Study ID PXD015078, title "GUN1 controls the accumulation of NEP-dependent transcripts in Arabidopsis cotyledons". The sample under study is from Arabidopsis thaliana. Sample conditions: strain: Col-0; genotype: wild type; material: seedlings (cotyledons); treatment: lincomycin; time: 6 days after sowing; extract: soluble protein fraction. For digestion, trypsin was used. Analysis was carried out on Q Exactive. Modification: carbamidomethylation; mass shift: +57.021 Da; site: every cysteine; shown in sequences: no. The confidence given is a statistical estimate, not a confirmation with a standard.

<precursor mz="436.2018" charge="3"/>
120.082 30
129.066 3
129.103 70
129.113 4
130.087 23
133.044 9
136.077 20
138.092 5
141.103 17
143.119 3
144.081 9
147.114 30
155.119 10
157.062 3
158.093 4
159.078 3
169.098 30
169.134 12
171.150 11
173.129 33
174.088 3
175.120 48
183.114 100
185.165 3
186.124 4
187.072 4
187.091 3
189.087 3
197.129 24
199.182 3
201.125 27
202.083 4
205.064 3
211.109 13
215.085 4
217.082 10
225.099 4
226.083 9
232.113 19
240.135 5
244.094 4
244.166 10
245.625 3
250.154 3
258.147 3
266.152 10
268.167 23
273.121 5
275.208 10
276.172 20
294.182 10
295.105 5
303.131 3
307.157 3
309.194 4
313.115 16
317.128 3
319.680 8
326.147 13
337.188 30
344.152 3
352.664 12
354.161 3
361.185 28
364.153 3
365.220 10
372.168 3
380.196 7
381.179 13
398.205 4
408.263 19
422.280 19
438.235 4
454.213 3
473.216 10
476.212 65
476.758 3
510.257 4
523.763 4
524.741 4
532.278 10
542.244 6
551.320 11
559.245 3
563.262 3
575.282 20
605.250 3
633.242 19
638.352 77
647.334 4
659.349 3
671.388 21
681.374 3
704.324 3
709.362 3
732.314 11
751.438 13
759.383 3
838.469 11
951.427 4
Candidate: TSHFCVVDADR (prob. 0.99)
Modified residues: only the fixed ones; Elemental formula: C54H83N17O19S; Calculated mass: 1305.5772 Da; Precursor mass error: +4.9 ppm; Share of listed intensity explained: 22%; Bond coverage: 8 of 10; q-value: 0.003; Specificity: one end was not made by the enzyme; Residues the ladder does not order: T1-S2, A9-D10
Peak labels: imm(F) 120.082; imm(R) 129.113; imm(C(cam)) 133.044; y1-17 158.093; y1 175.120; b2 189.087; y2-17 273.121; b5^2+ 317.128; b3 326.147; y3 361.185; int. SHF 372.168; b4 473.216; y4 476.212; y5 575.282; a5 605.250; b5 633.242; a6 704.324; b6 732.314